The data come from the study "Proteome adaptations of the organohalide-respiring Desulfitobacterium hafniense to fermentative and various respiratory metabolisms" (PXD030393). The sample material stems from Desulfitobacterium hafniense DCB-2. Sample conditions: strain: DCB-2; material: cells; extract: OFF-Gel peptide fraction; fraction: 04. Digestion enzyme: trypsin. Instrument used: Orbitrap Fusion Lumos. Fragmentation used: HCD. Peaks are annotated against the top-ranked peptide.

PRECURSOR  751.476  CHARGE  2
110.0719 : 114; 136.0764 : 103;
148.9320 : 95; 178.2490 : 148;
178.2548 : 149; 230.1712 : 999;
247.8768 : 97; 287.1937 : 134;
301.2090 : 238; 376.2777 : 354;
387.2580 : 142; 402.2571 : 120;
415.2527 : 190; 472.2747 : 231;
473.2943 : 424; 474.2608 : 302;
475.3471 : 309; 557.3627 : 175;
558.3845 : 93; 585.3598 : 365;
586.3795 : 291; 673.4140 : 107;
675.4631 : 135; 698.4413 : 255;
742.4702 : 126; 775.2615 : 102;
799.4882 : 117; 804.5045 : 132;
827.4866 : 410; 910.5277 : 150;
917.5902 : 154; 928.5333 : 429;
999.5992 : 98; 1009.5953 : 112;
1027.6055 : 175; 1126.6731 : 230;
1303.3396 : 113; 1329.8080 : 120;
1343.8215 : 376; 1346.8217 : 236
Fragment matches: 230.1712 (whole tag), 287.1937 (b1+), 376.2777 (y1+), 387.2580 (a3+), 415.2527 (b3+), 472.2747 (b4+), 475.3471 (y2+), 557.3627 (a5+), 585.3598 (b5+), 675.4631 (y4+), 698.4413 (b6+), 742.4702 (precursor-H2O++), 799.4882 (a7+), 804.5045 (y5+), 827.4866 (b7+), 910.5277 (b8-H2O+), 917.5902 (y6+), 928.5333 (b8+), 1009.5953 (b9-H2O+), 1027.6055 (b9+), 1126.6731 (b10+)
Best candidate: [+229.1629]-GGAGLIETVVK[+229.1629]
Confidence in the match: confident
Modified residues: a TMT 6/10/11-plex tag on the N-terminus and a TMT 6/10/11-plex tag on K11 | Calculated monoisotopic mass: 1500.9281 Da | From protein: Gamma-glutamyl phosphate reductase (proA, B8FUB6) | Position in protein: 205-215 | Organism: Desulfitobacterium hafniense | Residues the ladder does not order: G2-A3